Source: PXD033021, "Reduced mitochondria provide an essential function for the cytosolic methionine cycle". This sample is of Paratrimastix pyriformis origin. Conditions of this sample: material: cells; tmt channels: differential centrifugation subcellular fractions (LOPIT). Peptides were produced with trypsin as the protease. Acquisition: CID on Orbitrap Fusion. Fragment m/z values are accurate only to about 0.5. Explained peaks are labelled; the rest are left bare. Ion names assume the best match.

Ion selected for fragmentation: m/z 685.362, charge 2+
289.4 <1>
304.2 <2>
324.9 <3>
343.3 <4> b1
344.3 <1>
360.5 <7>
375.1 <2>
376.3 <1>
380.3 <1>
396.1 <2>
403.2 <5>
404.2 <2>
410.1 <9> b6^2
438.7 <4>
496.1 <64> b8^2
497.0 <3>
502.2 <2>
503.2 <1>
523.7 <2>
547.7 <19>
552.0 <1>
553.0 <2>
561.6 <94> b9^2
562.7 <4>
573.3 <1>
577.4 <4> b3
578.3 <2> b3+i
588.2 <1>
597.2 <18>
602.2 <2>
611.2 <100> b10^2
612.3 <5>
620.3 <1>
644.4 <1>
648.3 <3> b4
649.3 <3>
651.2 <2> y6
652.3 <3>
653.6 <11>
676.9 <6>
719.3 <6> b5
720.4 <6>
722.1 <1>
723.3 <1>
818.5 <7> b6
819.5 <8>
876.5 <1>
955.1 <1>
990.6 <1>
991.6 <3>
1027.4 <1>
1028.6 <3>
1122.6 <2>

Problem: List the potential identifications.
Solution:
1. [+229.1629]-LPHAAVGDMVM, 99%

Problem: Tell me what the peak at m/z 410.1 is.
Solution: The peak at m/z 410.1 belongs to b6^2, i.e. the first 6 residues (LPHAAV), charge 2+.

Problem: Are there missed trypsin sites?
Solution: There are none.

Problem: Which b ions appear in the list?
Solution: b1, b3, b4, b5, b6, b8, b9 and b10.

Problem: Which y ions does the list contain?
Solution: y6.